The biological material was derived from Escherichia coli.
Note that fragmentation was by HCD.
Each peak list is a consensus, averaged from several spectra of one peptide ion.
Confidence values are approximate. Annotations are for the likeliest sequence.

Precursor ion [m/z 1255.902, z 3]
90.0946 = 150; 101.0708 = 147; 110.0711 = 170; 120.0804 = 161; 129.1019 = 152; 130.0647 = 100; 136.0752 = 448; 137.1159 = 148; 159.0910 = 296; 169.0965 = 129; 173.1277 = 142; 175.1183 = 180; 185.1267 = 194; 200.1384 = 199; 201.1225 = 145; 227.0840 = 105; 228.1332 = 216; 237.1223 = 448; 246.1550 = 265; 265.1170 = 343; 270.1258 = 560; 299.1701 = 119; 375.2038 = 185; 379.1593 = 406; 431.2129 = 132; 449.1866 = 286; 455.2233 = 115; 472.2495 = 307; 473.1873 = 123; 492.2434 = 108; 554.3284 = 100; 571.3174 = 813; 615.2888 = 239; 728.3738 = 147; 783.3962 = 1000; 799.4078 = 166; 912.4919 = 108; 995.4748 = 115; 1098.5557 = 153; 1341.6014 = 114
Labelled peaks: 175.1183 = y1 +R; 246.1550 = y2 +A; 472.2495 = y4 +PE; 571.3174 = y5 +V; 783.3962 = y7 +PD; 995.4748 = y9 +PD; 1341.6014 = y12 +SVC[Carbamidomethyl]; 265.1170 = b2 +TY; 379.1593 = b3 +N; 492.2434 = b4 +I; 455.2233 = y4-NH3; 237.1223 = a2; 173.1277 = IS-CO internal; 185.1267 = IA internal; 200.1384 = NI-CO internal; 201.1225 = IS internal; 228.1332 = NI internal; 299.1701 = NIA internal; 110.0711 = immonium H; 136.0752 = immonium Y; 159.0910 = immonium W
First choice: TYNIAWWGNNYYDVN[Deamidated]ELGHISVC[Carbamidomethyl]PDPDVPEAR, 0.30 or TYNIAWWGNN[Deamidated]YYDVNELGHISVC[Carbamidomethyl]PDPDVPEAR, 0.30 or TYNIAWWGN[Deamidated]NYYDVNELGHISVC[Carbamidomethyl]PDPDVPEAR, 0.25
From protein: Biosynthetic arginine decarboxylase (speA, P21170)
Species: Escherichia coli